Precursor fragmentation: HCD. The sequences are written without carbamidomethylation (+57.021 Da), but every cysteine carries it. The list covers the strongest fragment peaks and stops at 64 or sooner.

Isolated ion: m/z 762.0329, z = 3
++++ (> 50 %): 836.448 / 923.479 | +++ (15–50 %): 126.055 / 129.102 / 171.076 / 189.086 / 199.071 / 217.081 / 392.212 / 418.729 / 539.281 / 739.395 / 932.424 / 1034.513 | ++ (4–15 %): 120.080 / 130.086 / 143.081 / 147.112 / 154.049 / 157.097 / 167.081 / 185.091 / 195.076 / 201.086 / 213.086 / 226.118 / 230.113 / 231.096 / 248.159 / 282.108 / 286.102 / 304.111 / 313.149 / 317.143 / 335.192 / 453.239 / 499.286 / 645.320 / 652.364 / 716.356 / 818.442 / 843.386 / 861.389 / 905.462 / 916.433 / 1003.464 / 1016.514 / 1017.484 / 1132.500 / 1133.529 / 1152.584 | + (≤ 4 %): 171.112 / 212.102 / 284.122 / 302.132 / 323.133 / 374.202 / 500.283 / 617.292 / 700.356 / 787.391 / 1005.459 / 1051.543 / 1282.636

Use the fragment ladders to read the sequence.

A neutral mass of 2283.077 Da follows from the precursor at m/z 762.0329 with charge 3+.

y ladder, read from the C-terminal end, beginning with water plus a proton (19.018):
y1 147.112: +128.094 = K
y2 248.159: +101.047 = T
y3 335.192: +87.033 = S
y4 392.212: +57.020 = G
y5 539.281: +147.069 = F
y6 652.364: +113.083 = L/I
y7 739.395: +87.031 = S
y8 836.448: +97.053 = P
y9 923.479: +87.031 = S
y10 1051.543: +128.064 = Q
y11 1152.584: +101.041 = T
Spacing between the final y ion and MH+: 1131.50 = a gap of unknown composition

b series from the N-terminal end, starting value H+ (1.007):
b2 217.081: +216.074 = tentatively D + T, or E + S, order unknown
b3 304.111: +87.030 = S
b? 861.389: +557.278 = a gap of unknown composition
b? 932.424: +71.035 = A
b? 1003.464: +71.040 = A
b? 1132.500: +129.036 = E

Partial sequence: <216.074>S<557.278>AAETQSPSLFGSTK. L is written for L/I.

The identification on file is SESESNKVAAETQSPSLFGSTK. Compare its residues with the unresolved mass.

SE weighs 216.075, for the gap of 216.074.
ESNKV weighs 557.281, for the gap of 557.278.
The peptide's calculated mass is 2283.087 Da.

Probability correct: 99%
Fragment assignments: {"imm. F": 120.080, "y1-H2O": 129.102, "y1-NH3": 130.086, "internal-AA": 143.081, "y1": 147.112, "internal-SP-CO": 157.097, "internal-SP-H2O": 167.081, "internal-VA": 171.112, "internal-SP": 185.091, "a2": 189.086, "b2-H2O": 199.071, "internal-AE": 201.086, "internal-TQ-H2O": 212.102, "internal-ET-H2O": 213.086, "b2": 217.081, "internal-TQ": 230.113, "internal-ET": 231.096, "y2": 248.159, "internal-AET-H2O": 284.122, "b3-H2O": 286.102, "internal-AET": 302.132, "b3": 304.111, "internal-QSP": 313.149, "internal-TQS": 317.143, "y3": 335.192, "y4-H2O": 374.202, "y4": 392.212, "y8²⁺": 418.729, "y9-H2O²⁺": 453.239, "y5": 539.281, "y6": 652.364, "y7": 739.395, "y8-H2O": 818.442, "y8": 836.448, "b8-H2O": 843.386, "b8": 861.389, "y9-H2O": 905.462, "y9": 923.479, "b9": 932.424, "b10": 1003.464, "y20²⁺": 1034.513, "y10": 1051.543, "b11": 1132.500, "y11": 1152.584}